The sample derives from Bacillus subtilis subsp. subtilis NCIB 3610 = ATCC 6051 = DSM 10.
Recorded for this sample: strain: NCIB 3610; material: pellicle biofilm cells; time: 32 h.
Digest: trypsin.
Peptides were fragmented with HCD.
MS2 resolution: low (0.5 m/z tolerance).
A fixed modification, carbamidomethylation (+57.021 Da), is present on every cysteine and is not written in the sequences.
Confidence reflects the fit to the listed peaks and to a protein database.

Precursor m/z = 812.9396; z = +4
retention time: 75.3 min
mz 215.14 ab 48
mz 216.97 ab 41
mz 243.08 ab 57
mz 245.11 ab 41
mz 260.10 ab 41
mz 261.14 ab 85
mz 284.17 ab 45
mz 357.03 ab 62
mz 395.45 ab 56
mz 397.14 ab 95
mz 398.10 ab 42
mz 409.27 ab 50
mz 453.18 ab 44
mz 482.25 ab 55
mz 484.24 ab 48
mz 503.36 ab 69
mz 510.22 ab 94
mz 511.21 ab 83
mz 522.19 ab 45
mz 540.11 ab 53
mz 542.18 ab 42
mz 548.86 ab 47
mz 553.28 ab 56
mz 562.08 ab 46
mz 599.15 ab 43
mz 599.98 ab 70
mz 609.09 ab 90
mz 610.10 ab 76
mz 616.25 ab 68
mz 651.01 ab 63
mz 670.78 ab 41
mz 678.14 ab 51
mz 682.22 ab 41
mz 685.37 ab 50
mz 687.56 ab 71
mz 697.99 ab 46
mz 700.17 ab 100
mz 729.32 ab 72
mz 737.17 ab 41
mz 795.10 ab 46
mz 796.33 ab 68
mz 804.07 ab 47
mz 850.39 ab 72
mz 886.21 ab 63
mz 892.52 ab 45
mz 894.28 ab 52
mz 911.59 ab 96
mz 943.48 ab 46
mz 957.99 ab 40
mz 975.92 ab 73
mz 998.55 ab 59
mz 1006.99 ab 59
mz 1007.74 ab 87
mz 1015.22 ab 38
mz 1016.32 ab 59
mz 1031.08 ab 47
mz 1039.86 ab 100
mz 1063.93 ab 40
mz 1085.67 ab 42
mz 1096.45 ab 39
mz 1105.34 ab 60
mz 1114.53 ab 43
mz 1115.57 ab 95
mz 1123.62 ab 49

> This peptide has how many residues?
It has 29 residues.

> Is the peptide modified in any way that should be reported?
Nope.

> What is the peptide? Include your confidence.
#1 IPVVLEAGDQTIELAGLHEELEYLLENIK - 99%

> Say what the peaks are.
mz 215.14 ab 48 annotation unknown
mz 216.97 ab 41 annotation unknown
mz 243.08 ab 57 annotation unknown
mz 245.11 ab 41 annotation unknown
mz 260.10 ab 41 annotation y2
mz 261.14 ab 85 annotation unknown
mz 284.17 ab 45 annotation unknown
mz 357.03 ab 62 annotation unknown
mz 395.45 ab 56 annotation unknown
mz 397.14 ab 95 annotation unknown
mz 398.10 ab 42 annotation unknown
mz 409.27 ab 50 annotation b4
mz 453.18 ab 44 annotation unknown
mz 482.25 ab 55 annotation unknown
mz 484.24 ab 48 annotation unknown
mz 503.36 ab 69 annotation y4
mz 510.22 ab 94 annotation unknown
mz 511.21 ab 83 annotation unknown
mz 522.19 ab 45 annotation b5
mz 540.11 ab 53 annotation unknown
mz 542.18 ab 42 annotation unknown
mz 548.86 ab 47 annotation unknown
mz 553.28 ab 56 annotation unknown
mz 562.08 ab 46 annotation unknown
mz 599.15 ab 43 annotation unknown
mz 599.98 ab 70 annotation unknown
mz 609.09 ab 90 annotation unknown
mz 610.10 ab 76 annotation unknown
mz 616.25 ab 68 annotation y5
mz 651.01 ab 63 annotation unknown
mz 670.78 ab 41 annotation unknown
mz 678.14 ab 51 annotation unknown
mz 682.22 ab 41 annotation unknown
mz 685.37 ab 50 annotation unknown
mz 687.56 ab 71 annotation unknown
mz 697.99 ab 46 annotation unknown
mz 700.17 ab 100 annotation unknown
mz 729.32 ab 72 annotation y6
mz 737.17 ab 41 annotation unknown
mz 795.10 ab 46 annotation unknown
mz 796.33 ab 68 annotation unknown
mz 804.07 ab 47 annotation b16(2+)
mz 850.39 ab 72 annotation y14(2+)
mz 886.21 ab 63 annotation y15(2+)
mz 892.52 ab 45 annotation y7
mz 894.28 ab 52 annotation b9
mz 911.59 ab 96 annotation unknown
mz 943.48 ab 46 annotation unknown
mz 957.99 ab 40 annotation unknown
mz 975.92 ab 73 annotation unknown
mz 998.55 ab 59 annotation unknown
mz 1006.99 ab 59 annotation y17(2+)
mz 1007.74 ab 87 annotation unknown
mz 1015.22 ab 38 annotation unknown
mz 1016.32 ab 59 annotation unknown
mz 1031.08 ab 47 annotation unknown
mz 1039.86 ab 100 annotation unknown
mz 1063.93 ab 40 annotation y18(2+)
mz 1085.67 ab 42 annotation unknown
mz 1096.45 ab 39 annotation unknown
mz 1105.34 ab 60 annotation unknown
mz 1114.53 ab 43 annotation b21(2+) or y19(2+)
mz 1115.57 ab 95 annotation unknown
mz 1123.62 ab 49 annotation b11

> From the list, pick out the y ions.
y2, y4, y5, y6, y7, y14, y15, y17 and y18.

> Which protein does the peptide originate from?
UPF0738 protein YjbL (yjbL, O31610), residues 76 to 104.

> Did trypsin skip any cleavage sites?
Missed sites: 0.

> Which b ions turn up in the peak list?
b4, b5, b9, b11 and b16.